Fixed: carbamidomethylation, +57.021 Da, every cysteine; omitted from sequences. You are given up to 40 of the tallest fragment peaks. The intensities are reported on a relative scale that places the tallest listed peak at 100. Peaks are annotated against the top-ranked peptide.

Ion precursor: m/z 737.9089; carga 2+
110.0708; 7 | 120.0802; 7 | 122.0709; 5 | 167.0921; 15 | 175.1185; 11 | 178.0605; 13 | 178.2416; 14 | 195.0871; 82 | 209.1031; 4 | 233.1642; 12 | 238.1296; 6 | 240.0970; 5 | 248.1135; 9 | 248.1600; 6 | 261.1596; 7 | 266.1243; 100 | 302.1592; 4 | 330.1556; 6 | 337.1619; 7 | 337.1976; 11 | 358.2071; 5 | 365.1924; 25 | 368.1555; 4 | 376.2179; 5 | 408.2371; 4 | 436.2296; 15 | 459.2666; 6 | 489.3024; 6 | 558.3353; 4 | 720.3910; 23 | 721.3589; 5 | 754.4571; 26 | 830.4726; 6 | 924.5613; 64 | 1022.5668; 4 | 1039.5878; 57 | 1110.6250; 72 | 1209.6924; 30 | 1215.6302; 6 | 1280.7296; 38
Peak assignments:
- 175.12: y1
- 459.27: y4
- 558.34: y5
- 754.46: y7
- 924.56: y9
- 1039.59: y10
- 1110.63: y11
- 1209.69: y12
- 1280.73: y13
- 195.09: b2
- 266.12: b3
- 365.19: b4
- 436.23: b5
- 721.36: b8
- 1022.57: y10-NH3
- 248.11: b3-H2O
- 167.09: a2
- 238.13: a3
- 337.20: a4
- 408.24: a5
- 209.10: int HA
- 110.07: H immonium
Likeliest peptide: GHAVAN[Deamidated]GLPVVAVNR
Posterior probability: 0.99
Modified residues: deamidation on N6 | Chemical formula: C64H107N21O19 | Mass error: -1.3 ppm | Share of listed intensity explained: 81% | Observed mass: 1473.803 Da | Stretches of unproven order: G1-H2, G7-L8, P9-V10, A12-N14

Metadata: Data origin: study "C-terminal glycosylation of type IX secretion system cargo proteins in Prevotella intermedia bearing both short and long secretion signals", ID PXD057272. In terms of species, the sample is from Prevotella intermedia ATCC 25611 = DSM 20706. Recorded for this sample: strain: ATCC 25611; medium: brain-heart infusion and tryptic soy broth with hemin, vitamin K and cysteine; time: 24 h growth. Protease for the digest: trypsin. Spectrometer: Orbitrap Fusion Lumos.